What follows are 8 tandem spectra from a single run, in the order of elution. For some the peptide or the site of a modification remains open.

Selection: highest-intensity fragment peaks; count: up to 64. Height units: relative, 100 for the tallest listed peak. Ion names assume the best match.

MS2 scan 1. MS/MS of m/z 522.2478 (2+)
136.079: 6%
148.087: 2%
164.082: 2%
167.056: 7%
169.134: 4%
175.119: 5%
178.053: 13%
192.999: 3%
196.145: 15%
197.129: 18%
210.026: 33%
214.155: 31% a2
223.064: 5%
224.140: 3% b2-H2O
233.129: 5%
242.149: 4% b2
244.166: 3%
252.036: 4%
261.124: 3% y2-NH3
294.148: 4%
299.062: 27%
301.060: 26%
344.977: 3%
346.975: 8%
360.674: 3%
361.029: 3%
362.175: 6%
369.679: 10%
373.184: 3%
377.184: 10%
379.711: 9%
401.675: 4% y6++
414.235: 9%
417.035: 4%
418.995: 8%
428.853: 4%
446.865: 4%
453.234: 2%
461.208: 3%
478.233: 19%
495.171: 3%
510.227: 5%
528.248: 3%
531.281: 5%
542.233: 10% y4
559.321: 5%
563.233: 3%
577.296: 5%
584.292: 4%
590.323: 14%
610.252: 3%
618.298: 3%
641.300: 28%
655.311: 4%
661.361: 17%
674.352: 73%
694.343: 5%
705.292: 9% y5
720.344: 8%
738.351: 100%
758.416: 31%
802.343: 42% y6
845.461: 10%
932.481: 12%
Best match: QIPYTM(diox)MK
Reliability: speculative
Alternative assignments: QIPYTMM(diox)K (speculative)

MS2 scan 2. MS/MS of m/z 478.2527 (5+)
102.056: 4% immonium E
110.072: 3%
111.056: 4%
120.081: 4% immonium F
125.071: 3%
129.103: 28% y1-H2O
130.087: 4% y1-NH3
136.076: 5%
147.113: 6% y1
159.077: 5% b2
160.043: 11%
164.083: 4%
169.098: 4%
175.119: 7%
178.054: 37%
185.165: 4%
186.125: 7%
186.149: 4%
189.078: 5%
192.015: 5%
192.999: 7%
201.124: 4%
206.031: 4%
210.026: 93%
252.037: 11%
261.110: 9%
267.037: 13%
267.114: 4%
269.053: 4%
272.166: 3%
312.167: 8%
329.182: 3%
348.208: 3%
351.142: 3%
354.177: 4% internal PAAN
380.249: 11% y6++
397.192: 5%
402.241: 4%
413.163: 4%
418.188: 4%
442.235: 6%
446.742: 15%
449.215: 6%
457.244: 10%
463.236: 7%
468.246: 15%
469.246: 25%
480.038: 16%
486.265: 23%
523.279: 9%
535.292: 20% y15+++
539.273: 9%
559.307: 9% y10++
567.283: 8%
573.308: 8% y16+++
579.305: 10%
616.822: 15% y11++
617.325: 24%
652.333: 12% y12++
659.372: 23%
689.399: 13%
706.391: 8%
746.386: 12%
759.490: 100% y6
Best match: TGSGKPAANKATAN(deam)GDGEPVRFLK
Reliability: good
Alternative assignments: none
Theoretical neutral mass: 2386.2241 Da; Backbone bonds with an ion: 8 of 23; Taxon: Chlamydomonas reinhardtii

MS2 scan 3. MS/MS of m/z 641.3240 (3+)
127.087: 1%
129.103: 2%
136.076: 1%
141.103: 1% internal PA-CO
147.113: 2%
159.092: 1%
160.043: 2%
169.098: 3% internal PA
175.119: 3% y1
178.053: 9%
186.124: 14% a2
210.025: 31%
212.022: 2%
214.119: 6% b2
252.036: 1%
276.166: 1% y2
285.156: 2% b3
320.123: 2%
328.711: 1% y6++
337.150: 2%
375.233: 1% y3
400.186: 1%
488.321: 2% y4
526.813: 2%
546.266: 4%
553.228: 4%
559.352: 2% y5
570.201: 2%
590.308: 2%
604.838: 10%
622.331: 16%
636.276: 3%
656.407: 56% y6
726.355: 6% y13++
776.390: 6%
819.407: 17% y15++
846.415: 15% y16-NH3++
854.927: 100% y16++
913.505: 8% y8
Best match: NVASVSADKDQEPALVTR and a sodium ion in place of a proton (+21.982 Da), position not fixed by the fragments
Reliability: good
Alternative assignments: none
Taxon: Chlamydomonas reinhardtii

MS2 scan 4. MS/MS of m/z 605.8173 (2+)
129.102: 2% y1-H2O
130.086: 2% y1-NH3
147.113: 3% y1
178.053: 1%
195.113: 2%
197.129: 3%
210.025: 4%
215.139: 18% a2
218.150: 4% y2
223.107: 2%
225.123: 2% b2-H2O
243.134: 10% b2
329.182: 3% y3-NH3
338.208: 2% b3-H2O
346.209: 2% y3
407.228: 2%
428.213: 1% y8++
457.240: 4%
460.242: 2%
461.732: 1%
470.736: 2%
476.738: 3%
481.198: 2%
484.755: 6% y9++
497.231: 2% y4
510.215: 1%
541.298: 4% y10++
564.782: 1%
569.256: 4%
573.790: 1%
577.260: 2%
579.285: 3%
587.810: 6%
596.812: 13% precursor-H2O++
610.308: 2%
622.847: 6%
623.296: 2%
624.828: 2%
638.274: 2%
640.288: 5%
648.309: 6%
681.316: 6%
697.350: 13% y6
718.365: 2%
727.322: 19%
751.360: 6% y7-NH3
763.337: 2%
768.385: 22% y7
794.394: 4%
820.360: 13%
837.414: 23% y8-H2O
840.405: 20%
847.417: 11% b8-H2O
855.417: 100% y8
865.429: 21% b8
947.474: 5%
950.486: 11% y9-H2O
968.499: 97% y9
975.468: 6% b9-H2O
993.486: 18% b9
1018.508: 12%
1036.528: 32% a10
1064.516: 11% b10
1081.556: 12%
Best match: ELLSASLEQAK + a sodium ion in place of a proton (+21.982 Da) (site open)
Reliability: good
Alternative assignments: none
Taxon: Chlamydomonas reinhardtii

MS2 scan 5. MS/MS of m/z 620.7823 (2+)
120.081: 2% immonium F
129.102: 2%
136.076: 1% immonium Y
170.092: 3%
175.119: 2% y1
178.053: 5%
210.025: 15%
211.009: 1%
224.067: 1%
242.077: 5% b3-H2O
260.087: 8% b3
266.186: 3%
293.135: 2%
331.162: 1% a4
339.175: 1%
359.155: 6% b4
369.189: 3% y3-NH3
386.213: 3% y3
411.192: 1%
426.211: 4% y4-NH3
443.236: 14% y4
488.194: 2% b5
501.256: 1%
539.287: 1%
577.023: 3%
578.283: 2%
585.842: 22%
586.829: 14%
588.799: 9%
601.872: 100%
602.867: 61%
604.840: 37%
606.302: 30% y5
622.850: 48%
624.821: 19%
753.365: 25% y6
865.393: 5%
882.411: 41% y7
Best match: (fo)-SSGVEFYGPNR
Reliability: fair
Alternative assignments: S(fo)SGVEFYGPNR (speculative); SS(fo)GVEFYGPNR (speculative)

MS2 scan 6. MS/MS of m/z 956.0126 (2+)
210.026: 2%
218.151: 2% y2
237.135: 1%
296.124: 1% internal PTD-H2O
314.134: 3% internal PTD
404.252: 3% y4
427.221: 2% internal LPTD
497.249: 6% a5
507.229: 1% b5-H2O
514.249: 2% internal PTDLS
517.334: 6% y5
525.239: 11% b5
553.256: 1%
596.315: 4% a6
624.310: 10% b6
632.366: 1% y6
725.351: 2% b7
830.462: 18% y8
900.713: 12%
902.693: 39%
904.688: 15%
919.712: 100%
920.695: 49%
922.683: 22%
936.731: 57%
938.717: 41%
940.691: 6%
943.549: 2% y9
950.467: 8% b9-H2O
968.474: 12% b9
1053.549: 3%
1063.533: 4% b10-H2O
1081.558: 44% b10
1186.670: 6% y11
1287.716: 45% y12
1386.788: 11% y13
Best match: STAQHVTS(fo)KLPTDLSVAK
Reliability: fair
Alternative assignments: STAQHVTSK(fo)LPTDLSVAK (speculative)
Taxon: Chlamydomonas reinhardtii

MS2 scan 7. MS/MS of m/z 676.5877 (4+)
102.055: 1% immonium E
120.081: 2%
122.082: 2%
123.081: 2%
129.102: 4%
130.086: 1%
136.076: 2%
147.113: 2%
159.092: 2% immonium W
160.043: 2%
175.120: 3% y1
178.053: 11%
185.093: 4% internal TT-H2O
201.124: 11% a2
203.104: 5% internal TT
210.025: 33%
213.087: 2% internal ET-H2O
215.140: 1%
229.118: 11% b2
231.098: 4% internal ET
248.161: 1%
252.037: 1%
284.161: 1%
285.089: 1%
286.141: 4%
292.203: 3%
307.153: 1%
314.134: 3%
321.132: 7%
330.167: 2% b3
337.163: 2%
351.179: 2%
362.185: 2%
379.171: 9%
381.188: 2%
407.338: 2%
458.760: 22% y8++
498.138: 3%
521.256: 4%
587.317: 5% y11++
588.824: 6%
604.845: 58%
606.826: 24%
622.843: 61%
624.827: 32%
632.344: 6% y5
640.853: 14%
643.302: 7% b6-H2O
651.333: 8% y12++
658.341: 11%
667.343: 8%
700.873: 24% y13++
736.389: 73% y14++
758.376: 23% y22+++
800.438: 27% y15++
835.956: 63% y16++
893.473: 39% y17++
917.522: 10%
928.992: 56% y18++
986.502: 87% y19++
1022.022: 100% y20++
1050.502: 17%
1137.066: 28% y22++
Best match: VETTTEADADAKAVQAADAGRAW(ox)LAR
Reliability: fair
Alternative assignments: none

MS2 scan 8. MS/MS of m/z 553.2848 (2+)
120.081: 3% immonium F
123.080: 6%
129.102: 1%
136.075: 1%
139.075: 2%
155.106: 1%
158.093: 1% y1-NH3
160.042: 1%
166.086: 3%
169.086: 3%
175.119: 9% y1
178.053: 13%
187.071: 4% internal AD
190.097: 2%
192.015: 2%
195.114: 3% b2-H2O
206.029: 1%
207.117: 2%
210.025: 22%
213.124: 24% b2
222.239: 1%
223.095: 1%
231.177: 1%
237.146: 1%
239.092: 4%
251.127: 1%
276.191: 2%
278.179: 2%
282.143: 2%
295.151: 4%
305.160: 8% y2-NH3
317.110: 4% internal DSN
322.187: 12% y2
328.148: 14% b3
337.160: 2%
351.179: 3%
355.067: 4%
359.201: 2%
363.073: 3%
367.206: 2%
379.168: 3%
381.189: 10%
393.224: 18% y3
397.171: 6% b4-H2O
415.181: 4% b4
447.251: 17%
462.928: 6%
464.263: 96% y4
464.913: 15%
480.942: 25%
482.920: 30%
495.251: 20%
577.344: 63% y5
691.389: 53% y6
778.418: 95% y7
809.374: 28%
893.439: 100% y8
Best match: (fo)-LADSNIAAFR
Reliability: good
Alternative assignments: none
Theoretical neutral mass: 1104.5564 Da; Backbone bonds with an ion: 8 of 9; Taxon: Chlamydomonas reinhardtii

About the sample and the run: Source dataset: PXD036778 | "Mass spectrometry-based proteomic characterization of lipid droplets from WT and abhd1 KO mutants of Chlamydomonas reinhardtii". Sample organism: Chlamydomonas reinhardtii. Lipid droplets were isolated from nitrogen-starved Chlamydomonas reinhardtii wild type and two abhd1 insertional knockout mutants. Label-free proteomics compares the LD protein composition between the mutants and wild type, with three replicates each. Recorded for this sample: material: isolated lipid droplets; treatment: nitrogen starvation; genotype: wild type. Enzyme: trypsin. MS/MS acquired on Q Exactive HF.